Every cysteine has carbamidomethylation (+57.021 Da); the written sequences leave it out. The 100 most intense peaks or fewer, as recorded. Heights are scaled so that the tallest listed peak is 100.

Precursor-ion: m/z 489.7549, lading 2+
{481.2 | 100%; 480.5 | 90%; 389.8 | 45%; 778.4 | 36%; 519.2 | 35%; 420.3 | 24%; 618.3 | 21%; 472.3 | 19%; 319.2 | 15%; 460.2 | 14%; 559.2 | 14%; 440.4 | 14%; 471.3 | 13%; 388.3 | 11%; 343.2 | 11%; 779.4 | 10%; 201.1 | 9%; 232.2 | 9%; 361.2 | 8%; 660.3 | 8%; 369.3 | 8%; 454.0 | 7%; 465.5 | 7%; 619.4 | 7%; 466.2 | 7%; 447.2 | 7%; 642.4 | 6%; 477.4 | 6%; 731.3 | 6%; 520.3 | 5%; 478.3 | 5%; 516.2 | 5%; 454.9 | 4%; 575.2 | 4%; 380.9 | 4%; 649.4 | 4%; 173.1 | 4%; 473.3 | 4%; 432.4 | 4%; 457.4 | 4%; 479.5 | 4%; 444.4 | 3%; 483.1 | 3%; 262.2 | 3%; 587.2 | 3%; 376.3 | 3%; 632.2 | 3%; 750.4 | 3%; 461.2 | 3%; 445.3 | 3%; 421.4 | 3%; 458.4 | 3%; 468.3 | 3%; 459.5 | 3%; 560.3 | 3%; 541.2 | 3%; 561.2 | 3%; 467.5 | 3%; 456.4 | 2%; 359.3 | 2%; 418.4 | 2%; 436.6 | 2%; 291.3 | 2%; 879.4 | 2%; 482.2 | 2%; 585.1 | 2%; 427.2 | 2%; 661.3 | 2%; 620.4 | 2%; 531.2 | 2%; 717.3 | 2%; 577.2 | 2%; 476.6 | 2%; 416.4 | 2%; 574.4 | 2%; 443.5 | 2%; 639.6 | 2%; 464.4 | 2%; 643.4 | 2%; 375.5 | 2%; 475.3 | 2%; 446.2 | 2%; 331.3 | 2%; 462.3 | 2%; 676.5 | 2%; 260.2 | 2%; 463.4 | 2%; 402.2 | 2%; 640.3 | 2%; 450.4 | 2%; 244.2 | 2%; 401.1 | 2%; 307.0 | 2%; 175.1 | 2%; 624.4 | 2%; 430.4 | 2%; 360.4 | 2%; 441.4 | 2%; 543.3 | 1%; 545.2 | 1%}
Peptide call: VTCVVTGSR
Confidence in the match: 99%
PTMs: only the fixed ones
Formula: C39H71N13O14S
Monoisotopic mass: 977.4964 Da
Mass error: -1.2 ppm
Explained intensity: 55%
Bond coverage: 7 of 8
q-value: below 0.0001
Observed mass: 977.495 Da
Interpreted peaks: 481.2 is prec-18^2+ | 389.8 is y7^2+ | 778.4 is y7 | 519.2 is y5 | 420.3 is y4 | 618.3 is y6 | 319.2 is y3 | 460.2 is b4 | 559.2 is b5 | 440.4 is y8^2+ | 343.2 is b3-18 | 779.4 is y7 isotope | 201.1 is b2 | 361.2 is b3 | 660.3 is b6 | 619.4 is y6 isotope | 642.4 is b6-18 | 520.3 is y5 isotope | 173.1 is a2 | 262.2 is y2 | 461.2 is b4 isotope | 421.4 is y4 isotope | 560.3 is b5 isotope | 541.2 is b5-18 | 879.4 is y8 | 661.3 is b6 isotope | 717.3 is b7 | 643.4 is b6-18 isotope

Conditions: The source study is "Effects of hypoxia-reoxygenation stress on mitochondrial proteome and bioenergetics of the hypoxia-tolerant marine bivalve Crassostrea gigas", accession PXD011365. This sample is of Magallana gigas origin. Sample details: material: gill mitochondria; extract: phosphoprotein-enriched mitochondrial proteins. The digesting enzyme was trypsin. Fragments were measured at unit resolution, so match them within 0.5 m/z.